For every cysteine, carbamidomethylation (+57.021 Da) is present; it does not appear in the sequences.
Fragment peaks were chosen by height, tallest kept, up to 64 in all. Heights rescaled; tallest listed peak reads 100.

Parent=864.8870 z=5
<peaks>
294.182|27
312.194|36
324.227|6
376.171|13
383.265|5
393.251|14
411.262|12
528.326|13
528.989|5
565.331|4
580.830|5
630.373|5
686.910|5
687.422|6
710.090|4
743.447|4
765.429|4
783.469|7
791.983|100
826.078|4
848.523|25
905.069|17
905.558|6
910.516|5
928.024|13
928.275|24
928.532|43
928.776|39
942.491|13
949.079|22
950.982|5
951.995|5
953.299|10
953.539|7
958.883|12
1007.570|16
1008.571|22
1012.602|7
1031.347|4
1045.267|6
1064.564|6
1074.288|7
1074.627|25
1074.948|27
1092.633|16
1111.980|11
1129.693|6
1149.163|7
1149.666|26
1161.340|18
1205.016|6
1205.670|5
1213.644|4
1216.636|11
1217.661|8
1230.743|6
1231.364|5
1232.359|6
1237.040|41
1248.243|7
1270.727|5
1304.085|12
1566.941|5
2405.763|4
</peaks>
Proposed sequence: NSPLTVPMFLSLFSRHPVLCQSLLPILVQHITGPVRPR (0.90)
Molecular formula: C198H323N55O49S2 | Precursor mass error: +1.6 ppm | Cleavages seen: 15 of 37 | Taxon: Homo sapiens | Stretches of unproven order: N1-V6, P7-F9, F13-V18, Q21-S22, Q29-R38
What each peak is: y10 2+ (580.830), y11 2+ +V (630.373), y12 2+ +L (686.910), y13 2+ +I (743.447), y14 2+ +P (791.983), y14 3+ (528.326), y15 2+ +L (848.523), y16 2+ +L (905.069), y18 2+ +QS (1012.602), y19 2+ +C (1092.633), y20 2+ +L (1149.163), y26 3+ (1007.570), y27 3+ +L (1045.267), y28 3+ +S (1074.288), y29 3+ +L (1111.980), y32 3+ +PMF (1237.040), y7-NH3 (765.429), y14-NH3 2+ (783.469), internal PLT-H2O (294.182), internal PLT (312.194), internal LLP (324.227), internal PMF (376.171), internal PLTV (411.262), y28 3+ M+1 (1074.627)

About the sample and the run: Taxonomy: Homo sapiens. Conditions of this sample: material: cultured colon cancer cells; method: Q Exactive LC-MS/MS. The digestion used trypsin. Fragmentation was carried out by HCD.